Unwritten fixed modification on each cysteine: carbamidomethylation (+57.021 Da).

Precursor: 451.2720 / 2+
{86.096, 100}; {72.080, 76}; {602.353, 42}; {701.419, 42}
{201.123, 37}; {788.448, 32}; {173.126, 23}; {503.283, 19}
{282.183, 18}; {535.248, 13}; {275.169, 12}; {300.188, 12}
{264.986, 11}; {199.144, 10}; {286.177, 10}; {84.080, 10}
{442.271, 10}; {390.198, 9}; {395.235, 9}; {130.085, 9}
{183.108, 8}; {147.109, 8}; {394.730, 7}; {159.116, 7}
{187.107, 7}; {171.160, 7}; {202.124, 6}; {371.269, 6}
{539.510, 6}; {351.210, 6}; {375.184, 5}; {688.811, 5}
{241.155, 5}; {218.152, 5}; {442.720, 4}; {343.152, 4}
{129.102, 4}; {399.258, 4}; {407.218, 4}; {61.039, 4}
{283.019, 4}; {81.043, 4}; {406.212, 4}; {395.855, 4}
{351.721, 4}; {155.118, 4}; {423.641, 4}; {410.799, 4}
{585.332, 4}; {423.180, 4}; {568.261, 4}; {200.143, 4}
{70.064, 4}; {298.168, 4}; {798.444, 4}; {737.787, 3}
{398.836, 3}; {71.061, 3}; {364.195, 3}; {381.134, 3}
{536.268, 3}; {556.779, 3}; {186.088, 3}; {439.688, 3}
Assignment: LSVVIDGAK [0.99]
Elemental formula: C40H72N10O13 | Monoisotopic mass: 900.5280 Da | Protein's organism: Haloferax mediterranei | Measured neutral mass: 900.529 Da | Order not fixed by the main ion series: A8-K9
Assigned peaks: immonium L/I = 86.096; immonium V = 72.080; y6 = 602.353; y7 = 701.419; b2 = 201.123; y8 = 788.448; a2 = 173.126; y5 = 503.283; b3-H2O = 282.183; y3 = 275.169; b3 = 300.188; internal VV = 199.144; internal SVV = 286.177; immonium K-NH3 = 84.080; precursor-H2O++ = 442.271; y4 = 390.198; y1-NH3 = 130.085; y8++ = 394.730; internal SV = 187.107; y7++ = 351.210; y2 = 218.152; y1-H2O = 129.102; b4 = 399.258; y6-NH3 = 585.332

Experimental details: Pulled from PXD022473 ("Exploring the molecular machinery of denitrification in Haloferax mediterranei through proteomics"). Species sampled: Haloferax mediterranei ATCC 33500. Conditions of this sample: strain: R-4 (ATCC 33500); material: membrane fraction (detergent micelles); genotype: wild type; treatment: anaerobic with 50 mM nitrate (denitrifying); time: 6 days anaerobic incubation; medium: 20% salt water with 0.5% yeast extract; extract: Triton X-100 solubilised membrane proteins; method: reversed-phase peptide LC, positive ESI QTOF, Auto MS/MS. Peptides were produced with trypsin as the protease. Which fragmentation method? CID.